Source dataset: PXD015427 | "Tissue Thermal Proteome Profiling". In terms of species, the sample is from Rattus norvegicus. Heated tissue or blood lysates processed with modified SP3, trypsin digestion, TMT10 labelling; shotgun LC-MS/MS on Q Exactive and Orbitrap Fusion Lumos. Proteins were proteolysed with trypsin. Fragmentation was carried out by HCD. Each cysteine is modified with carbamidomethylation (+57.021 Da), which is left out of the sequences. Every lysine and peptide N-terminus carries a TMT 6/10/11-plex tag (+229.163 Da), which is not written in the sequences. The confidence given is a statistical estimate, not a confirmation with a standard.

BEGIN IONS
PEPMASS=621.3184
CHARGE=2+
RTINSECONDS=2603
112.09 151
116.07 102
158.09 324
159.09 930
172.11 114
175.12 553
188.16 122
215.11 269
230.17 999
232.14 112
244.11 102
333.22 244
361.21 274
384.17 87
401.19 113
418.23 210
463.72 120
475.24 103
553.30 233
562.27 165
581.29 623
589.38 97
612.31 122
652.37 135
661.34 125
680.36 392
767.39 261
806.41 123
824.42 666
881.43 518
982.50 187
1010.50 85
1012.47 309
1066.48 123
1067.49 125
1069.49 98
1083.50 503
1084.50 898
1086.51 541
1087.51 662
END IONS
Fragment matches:
175.12  y1 +R
232.14  y2 +G
475.24  y4 +GW
562.27  y5 +S
661.34  y6 +V
881.43  y8 +GY
361.21  b1 +M
418.23  b2 +G
581.29  b3 +Y
680.36  b4 +V
767.39  b5 +S
824.42  b6 +G
1010.50  b7 +W
158.09  y1-NH3
215.11  y2-NH3
401.19  y3-NH3
806.41  b6-H2O
333.22  a1
553.30  a3
652.37  a4
982.50  a7
612.31  parent-H2O^2
244.11  internal GW
112.09  imm. R-NH3
159.09  imm. W
230.17  whole tag
Match: MGYVSGWGR (secure)
Formula: C53[13C]4H85N14[15N]O14S; Mass error: -0.3 ppm; Share of listed intensity explained: 67%; Backbone bonds with an ion: 8 of 8; Taxon: Rattus norvegicus; Observed mass: 1240.622 Da; Residues the ladder does not order: none